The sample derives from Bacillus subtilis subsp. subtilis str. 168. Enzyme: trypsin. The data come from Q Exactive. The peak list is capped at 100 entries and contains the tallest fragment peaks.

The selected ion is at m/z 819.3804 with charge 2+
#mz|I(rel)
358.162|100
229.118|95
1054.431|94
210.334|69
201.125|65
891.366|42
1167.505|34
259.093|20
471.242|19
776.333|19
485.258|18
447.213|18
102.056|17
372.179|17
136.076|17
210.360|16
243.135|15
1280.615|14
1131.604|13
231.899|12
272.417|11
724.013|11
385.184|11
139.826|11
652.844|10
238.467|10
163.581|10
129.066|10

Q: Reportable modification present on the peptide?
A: No, nothing to report.

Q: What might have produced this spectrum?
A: VEELLYDAEENADK - 0.99

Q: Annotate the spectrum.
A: 102.056 is imm(E) | 136.076 is imm(Y) | 201.125 is a2 | 229.118 is b2 | 243.135 is internal EL | 259.093 is internal EE | 358.162 is b3 | 447.213 is y4 | 471.242 is b4 | 485.258 is internal EELL | 776.333 is y7 | 891.366 is y8 | 1054.431 is y9 | 1167.505 is y10 | 1280.615 is y11

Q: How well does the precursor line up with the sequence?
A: Calculated m/z 819.3807 implies an error of -0.3 ppm.

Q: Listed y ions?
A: y4, y7, y8, y9, y10 and y11.